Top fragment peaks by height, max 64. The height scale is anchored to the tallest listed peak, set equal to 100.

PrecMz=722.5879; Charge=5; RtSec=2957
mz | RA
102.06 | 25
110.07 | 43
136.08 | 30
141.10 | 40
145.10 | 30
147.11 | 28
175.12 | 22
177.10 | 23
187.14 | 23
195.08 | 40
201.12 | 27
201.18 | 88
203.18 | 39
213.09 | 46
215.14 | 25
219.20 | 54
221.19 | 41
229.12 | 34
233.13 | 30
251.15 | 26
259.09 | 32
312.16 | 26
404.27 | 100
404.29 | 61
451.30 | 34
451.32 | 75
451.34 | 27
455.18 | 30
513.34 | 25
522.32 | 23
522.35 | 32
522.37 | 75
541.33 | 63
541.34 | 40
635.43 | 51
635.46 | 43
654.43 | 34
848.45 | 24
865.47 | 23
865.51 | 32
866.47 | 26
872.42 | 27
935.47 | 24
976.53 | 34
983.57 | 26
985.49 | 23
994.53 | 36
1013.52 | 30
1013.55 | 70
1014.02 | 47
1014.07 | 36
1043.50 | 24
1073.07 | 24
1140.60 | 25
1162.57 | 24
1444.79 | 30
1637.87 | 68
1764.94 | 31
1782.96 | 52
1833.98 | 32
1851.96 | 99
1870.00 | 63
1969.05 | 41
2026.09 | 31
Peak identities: 451.32: y1, 522.35: y2, 635.43: y3, 865.51: y5, 994.53: y6, 404.29: b1, 541.34: b2, 654.43: b3, 983.57: b6, 1782.96: b14, 1870.00: b15, 1969.05: b16, 2026.09: b17, 1013.55: b17²⁺, 976.53: y6-H2O, 1140.60: y19-H2O²⁺, 1764.94: b14-H2O, 1851.96: b15-H2O, 513.34: a2, 102.06: immonium E, 110.07: immonium H
Candidate: [iTRAQ8plex]-VHILTDGRDVLDGSSVGFVETLEN[Deamidated]DLAK[iTRAQ8plex]
Estimated confidence: very likely
Modifications: an iTRAQ 8-plex tag on the N-terminus, deamidation on N24 and an iTRAQ 8-plex tag on K28
Elemental formula: C144[13C]14H258N40[15N]2O53
Precursor mass error: -4.5 ppm
Explained intensity: 37%
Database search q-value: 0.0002
Measured neutral mass: 3607.903 Da
Residues whose order the peaks leave open: L4-D6, G7-S14, F18-L22, N24-D25

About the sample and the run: The biological material was derived from Arachis hypogaea. Proteolysis was carried out with trypsin. The instrument used was TripleTOF 5600.